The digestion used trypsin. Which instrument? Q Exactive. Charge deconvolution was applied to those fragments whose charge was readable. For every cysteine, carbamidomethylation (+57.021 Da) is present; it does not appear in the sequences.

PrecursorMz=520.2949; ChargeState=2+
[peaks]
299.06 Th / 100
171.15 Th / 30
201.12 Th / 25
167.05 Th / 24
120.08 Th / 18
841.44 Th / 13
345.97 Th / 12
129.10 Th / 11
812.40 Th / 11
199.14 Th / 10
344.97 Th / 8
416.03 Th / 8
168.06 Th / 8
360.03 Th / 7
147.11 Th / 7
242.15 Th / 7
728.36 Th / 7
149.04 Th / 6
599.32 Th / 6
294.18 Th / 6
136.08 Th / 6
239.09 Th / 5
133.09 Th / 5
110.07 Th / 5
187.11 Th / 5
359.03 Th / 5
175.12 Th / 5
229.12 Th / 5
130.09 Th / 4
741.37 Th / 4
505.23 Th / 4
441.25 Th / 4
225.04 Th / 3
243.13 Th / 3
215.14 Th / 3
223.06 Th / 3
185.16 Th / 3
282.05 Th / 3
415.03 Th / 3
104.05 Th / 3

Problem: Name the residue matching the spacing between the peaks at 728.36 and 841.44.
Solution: The gap is 113.08, which matches leucine or isoleucine (L/I), residue mass 113.08.

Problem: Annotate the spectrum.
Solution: 147.11 y1; 294.18 y2; 441.25 y3; 599.32 y5; 728.36 y6; 841.44 y7; 199.14 b2; 129.10 y1-H2O; 130.09 y1-NH3; 171.15 a2; 120.08 Imm-F

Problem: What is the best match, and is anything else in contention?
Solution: VVIESAFFK - 0.99

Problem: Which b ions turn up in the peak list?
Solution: b2.

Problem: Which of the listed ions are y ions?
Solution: y1, y2, y3, y5, y6 and y7.